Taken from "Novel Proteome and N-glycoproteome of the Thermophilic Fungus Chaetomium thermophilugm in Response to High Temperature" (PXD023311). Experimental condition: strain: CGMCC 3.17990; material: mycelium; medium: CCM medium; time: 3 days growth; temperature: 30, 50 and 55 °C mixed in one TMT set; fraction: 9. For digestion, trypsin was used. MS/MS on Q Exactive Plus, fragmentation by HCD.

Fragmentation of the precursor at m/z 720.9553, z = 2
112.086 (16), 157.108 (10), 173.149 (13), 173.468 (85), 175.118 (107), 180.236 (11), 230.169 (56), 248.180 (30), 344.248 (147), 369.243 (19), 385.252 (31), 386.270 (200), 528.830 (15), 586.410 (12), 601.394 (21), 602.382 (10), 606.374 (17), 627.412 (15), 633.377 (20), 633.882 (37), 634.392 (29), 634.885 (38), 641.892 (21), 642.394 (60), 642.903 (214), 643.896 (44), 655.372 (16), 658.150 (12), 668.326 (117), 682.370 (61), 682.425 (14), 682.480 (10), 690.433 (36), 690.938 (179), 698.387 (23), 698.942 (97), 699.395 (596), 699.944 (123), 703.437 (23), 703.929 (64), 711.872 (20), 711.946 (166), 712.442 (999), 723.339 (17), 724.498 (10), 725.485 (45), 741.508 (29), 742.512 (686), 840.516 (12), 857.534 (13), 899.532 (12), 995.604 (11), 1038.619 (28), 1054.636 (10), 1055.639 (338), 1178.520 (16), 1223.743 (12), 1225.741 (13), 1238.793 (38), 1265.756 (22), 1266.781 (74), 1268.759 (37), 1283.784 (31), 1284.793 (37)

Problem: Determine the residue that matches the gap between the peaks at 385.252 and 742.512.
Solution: The step is 357.260; lysine (K) with a TMT 6/10/11-plex tag has residue mass 357.258 and matches it.

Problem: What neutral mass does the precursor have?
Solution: 1439.896 Da. Working: subtract the proton mass 1.00728 from the m/z, then multiply by 2.

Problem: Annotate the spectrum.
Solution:
ion	m/z
y1 +R	175.12
y3 +PL	385.25
y4 +K[TMT6plex]	742.51
y5 +D	857.53
y7 +PT	1055.64
b1 +[TMT6plex]-R	386.27
b4 +PTD	699.40
b5²⁺ +K[TMT6plex]	528.83
b7 +PL	1266.78
y1-H2O	157.11
y4-H2O	724.50
y4-NH3	725.49
y5-NH3	840.52
y7-NH3	1038.62
b4-NH3	682.37
a7	1238.79
p-H2O²⁺	711.95
p-NH3²⁺	712.44
imm. R-NH3	112.09
tag ion	230.17

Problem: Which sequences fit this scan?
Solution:
  [TMT6plex]-RPTDK[TMT6plex]PLR (good)